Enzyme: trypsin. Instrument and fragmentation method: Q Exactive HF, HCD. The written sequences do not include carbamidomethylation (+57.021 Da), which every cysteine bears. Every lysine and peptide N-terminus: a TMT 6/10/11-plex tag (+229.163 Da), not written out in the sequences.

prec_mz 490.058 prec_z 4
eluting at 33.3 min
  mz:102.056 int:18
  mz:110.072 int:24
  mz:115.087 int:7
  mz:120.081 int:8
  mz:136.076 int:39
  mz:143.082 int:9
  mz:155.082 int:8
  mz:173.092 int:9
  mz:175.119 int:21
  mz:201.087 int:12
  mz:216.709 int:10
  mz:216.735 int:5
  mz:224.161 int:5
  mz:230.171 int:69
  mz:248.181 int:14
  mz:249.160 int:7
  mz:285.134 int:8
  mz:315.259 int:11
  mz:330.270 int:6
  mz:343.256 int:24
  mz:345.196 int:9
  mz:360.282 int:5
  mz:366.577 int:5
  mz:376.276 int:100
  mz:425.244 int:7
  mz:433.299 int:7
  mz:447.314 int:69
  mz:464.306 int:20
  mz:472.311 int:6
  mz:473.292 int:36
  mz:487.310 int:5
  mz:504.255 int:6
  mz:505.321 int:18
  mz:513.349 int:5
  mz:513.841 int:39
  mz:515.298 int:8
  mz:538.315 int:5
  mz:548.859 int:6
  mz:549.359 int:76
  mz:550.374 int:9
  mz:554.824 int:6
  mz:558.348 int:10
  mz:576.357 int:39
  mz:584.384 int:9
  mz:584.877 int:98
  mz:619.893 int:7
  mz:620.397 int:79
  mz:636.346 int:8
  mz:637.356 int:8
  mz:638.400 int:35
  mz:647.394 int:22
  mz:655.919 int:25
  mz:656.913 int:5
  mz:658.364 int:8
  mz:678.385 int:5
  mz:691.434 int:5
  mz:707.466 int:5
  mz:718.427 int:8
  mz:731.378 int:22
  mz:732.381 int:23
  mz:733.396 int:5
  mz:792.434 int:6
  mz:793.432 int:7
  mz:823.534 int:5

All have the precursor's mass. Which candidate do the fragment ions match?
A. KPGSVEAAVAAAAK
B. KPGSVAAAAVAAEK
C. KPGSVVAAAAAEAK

C, KPGSVVAAAAAEAK. Matching the b and y ions to the spectrum gives 4 for A, 7 for B and 13 for C.

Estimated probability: 0.99
Annotated peaks: [(102.06, "Imm-E"), (115.09, "int(AA-CO)"), (143.08, "int(AA)"), (155.08, "int(PG)"), (173.09, "int(AE-CO)"), (201.09, "int(AE)"), (224.16, "y2²⁺"), (230.17, "cleaved tag"), (376.28, "y1"), (447.31, "y2"), (464.31, "b5²⁺"), (513.84, "b6²⁺"), (549.36, "b7²⁺"), (558.35, "y3-H2O"), (576.36, "y3"), (584.88, "b8²⁺"), (620.40, "b9²⁺"), (647.39, "y4"), (655.92, "b10²⁺"), (691.43, "b11²⁺"), (718.43, "y5")]